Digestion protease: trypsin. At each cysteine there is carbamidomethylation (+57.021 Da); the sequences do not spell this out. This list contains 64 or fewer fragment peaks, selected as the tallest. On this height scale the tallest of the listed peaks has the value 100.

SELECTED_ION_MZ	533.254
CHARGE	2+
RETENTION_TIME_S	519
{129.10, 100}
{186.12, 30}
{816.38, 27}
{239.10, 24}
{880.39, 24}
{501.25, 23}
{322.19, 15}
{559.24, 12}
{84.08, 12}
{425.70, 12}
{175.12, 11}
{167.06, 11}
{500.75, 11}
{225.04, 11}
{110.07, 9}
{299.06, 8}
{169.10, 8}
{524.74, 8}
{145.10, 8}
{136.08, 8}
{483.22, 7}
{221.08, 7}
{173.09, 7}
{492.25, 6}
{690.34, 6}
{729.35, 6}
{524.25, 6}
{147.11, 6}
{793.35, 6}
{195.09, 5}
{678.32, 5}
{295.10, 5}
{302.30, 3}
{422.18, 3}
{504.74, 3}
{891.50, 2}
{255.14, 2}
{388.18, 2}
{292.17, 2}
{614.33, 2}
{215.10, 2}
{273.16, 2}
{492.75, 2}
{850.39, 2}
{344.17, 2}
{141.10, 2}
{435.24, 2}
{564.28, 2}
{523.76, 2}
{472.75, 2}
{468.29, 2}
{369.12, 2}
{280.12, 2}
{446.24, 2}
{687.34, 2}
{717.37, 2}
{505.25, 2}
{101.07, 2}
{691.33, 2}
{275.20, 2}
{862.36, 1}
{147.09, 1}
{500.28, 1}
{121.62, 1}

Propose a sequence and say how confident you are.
{"GKSDNEIM(ox)R": "99%"}

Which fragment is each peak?
175.12  y(1)
435.24  y(3)
564.28  y(4)
678.32  y(5)
793.35  y(6)
880.39  y(7)
504.74  y(8)++
186.12  b(2)
273.16  b(3)
388.18  b(4)
500.28  y(4)-CH4SO
614.33  y(5)-CH4SO
729.35  y(6)-CH4SO
816.38  y(7)-CH4SO
862.36  y(7)-H2O
472.75  y(8)-CH4SO++
169.10  b(2)-NH3
255.14  b(3)-H2O
501.25  p-CH4SO++
524.25  p-H2O++
524.74  p-NH3++
84.08  immonium K-NH3

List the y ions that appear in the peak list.
y1, y3, y4, y5, y6, y7 and y8.

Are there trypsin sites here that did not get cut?
1, after K2.